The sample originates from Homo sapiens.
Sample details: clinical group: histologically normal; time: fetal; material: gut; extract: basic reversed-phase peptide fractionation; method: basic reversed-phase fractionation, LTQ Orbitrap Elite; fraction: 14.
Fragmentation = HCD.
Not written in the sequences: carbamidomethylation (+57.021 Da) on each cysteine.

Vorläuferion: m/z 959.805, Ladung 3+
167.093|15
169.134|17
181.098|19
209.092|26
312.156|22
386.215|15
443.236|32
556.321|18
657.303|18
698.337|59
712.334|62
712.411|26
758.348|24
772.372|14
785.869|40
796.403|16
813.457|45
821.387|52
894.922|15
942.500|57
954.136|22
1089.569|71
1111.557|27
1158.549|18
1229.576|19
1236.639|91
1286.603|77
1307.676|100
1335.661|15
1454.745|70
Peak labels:
  181.098 a2
  209.092 b2
  312.156 internal PVD
  386.215 y4
  443.236 y5
  556.321 y6
  657.303 b6
  712.334 b14^2
  712.411 y8
  758.348 b7
  785.869 b15^2
  796.403 y15^2
  813.457 y9
  821.387 b16^2
  894.922 b17^2
  942.500 y10
  954.136 prec-17^3
  1089.569 y11
  1158.549 b11
  1229.576 b12
  1236.639 y12
  1286.603 b13
  1307.676 y13
  1454.745 y14
Matches: {"(pyro)-QPPVDHTLGTEAGHFAFFETGVLGPGGR": "high, 99%"}
Monoisotopic mass: 2876.3882 Da
Matched intensity: 87%
Cleavages seen: 16 of 27
Species: Homo sapiens
Order taken from the database: Q1-P2, P3-H6, L8-E11, G21-V22, P25-R28